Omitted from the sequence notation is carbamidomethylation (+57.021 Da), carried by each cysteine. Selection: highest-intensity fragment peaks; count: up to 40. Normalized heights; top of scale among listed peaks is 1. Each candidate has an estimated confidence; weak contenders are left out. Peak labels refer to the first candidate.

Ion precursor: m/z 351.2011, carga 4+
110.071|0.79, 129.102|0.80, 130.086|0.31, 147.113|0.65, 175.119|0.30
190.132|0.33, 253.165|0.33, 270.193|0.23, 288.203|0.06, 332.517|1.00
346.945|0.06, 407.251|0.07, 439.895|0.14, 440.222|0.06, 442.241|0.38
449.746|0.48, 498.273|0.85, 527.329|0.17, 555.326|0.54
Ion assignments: 175.119 y1, 288.203 y2, 449.746 y7^2, 498.273 y8^2, 332.517 y8^3, 270.193 b2, 407.251 b3, 253.165 b2-NH3, 346.945 precursor-NH3^4, 442.241 internal-PTRS, 110.071 immonium H
Candidates, best first: {"LRHPTRSEHLR": "99%"}
Modified residues: none
Formula: C59H100N24O16
Theoretical neutral mass: 1400.7749 Da
Bond coverage: 5 of 10
Neutral mass: 1400.775 Da

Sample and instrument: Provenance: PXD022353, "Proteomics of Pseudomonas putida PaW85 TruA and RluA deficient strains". The origin of the sample is Pseudomonas putida KT2440. Sample conditions: strain: PaW85 (KT2440 isogenic); material: whole cells; genotype: rluA deletion; medium: M9 glucose + casamino acids; time: mid-log phase. Digestion was done with trypsin. Run on LTQ Orbitrap XL.